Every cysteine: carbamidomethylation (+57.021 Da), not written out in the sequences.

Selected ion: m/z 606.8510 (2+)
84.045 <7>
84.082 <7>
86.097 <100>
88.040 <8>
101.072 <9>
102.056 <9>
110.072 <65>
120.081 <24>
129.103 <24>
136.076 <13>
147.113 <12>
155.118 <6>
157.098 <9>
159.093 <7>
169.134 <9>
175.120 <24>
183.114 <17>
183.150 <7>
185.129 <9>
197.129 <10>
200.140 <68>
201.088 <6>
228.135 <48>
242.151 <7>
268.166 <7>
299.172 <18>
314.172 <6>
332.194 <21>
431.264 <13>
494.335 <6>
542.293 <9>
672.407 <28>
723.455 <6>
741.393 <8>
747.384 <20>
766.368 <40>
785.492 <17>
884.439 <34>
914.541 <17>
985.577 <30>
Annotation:
mz,ion
84.045,immonium E-18
84.082,immonium K-17
86.097,immonium L/I
101.072,immonium Q
102.056,immonium E
129.103,y1-18
147.113,y1
157.098,VG internal
185.129,LA internal
200.140,a2
201.088,AE internal
228.135,b2
242.151,LGA internal
299.172,b3
314.172,LAE internal
332.194,y3
431.264,y4
672.407,y7
785.492,y8
914.541,y9
985.577,y10
Candidate peptides:
1. NLAELGALVGQK - firm, 99%
Elemental formula: C53H93N15O17 | Theoretical neutral mass: 1211.6874 Da | Precursor mass error: +0.0 ppm | Bonds covered: 7 of 11 | From protein: Acyl-CoA dehydrogenase, middle domain (SRIMR7_00525, A0ABY3YSB8) | Protein positions: 316-327 | Measured neutral mass: 1211.687 Da | Residues whose order the peaks leave open: N1-L2, G6-L8, G10-Q11

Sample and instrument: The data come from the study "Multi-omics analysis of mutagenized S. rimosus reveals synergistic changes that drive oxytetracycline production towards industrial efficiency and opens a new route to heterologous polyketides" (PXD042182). Biological source: Streptomyces rimosus subsp. rimosus. Proteins were proteolysed with trypsin. The data come from Q Exactive HF. Fragments with a clear isotope pattern were recalculated as singly charged ions.